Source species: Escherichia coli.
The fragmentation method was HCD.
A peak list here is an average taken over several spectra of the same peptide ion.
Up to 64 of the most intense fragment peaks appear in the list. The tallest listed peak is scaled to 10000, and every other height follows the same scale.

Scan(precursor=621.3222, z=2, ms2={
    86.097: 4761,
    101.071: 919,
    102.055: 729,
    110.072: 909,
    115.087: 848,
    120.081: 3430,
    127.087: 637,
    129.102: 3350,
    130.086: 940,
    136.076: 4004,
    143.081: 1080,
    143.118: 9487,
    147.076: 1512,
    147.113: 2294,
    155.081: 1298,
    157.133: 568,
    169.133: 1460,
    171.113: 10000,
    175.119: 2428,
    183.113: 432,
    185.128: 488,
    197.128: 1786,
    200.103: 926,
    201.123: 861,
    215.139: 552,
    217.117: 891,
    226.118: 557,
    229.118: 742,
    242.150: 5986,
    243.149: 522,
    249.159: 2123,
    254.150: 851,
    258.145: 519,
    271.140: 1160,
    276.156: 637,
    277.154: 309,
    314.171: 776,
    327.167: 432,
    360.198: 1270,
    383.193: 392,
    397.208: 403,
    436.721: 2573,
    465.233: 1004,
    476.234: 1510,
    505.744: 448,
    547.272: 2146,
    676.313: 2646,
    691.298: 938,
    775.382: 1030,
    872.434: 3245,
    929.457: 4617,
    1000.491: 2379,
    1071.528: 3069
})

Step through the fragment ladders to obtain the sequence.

Converting the precursor at m/z 621.3222 (2+) to neutral mass gives 1240.630 Da.

y-ion ladder, read starting at the C-terminus, from H2O plus a proton (19.018):
y1 147.113: +128.095 = K
y2 276.156: +129.043 = E
y4 476.234: +200.078 = possibly A + E, or C + P
y5 547.272: +71.038 = A
y6 676.313: +129.041 = E
y7 775.382: +99.069 = V
y8 872.434: +97.052 = P
y9 929.457: +57.023 = G
y10 1000.491: +71.034 = A
y11 1071.528: +71.037 = A
Beyond the last y ion, up to the whole peptide (MH+): 170.11 = possibly A + V, or G + L/I

b ions in order from the N-terminus, measured from a proton (1.007):
b2 171.113: +170.106 = possibly A + V, or G + L/I
b3 242.150: +71.037 = A

Result: [170.106]AAGPVEA[200.078]EK, incomplete where a mass is shown.

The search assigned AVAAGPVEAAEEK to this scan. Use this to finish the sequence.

AV weighs 170.106, for the gap of 170.106.
AE weighs 200.080, for the gap of 200.078.
Whole peptide: calculated 1240.630 Da, measured 1240.630.

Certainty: very high
Fragment assignments: y1 (147.113), y2 (276.156), y4 (476.234), y5 (547.272), y6 (676.313), y7 (775.382), y8 (872.434), y8++ (436.721), y9 (929.457), y9++ (465.233), y10 (1000.491), y11 (1071.528), b2 (171.113), b3 (242.150), y1-H2O (129.102), y1-NH3 (130.086), y2-H2O (258.145), a2 (143.118), int. AA-CO (115.087), int. GP-CO (127.087), int. AA (143.081), int. GP (155.081), int. PV-CO (169.133), int. PV (197.128), int. AAG (200.103), int. VE-CO (201.123), int. AGP (226.118), int. VE (229.118), int. GPV (254.150), int. GPVE (383.193), int. PVEA (397.208), imm E (102.055), b3 M+1 (243.149)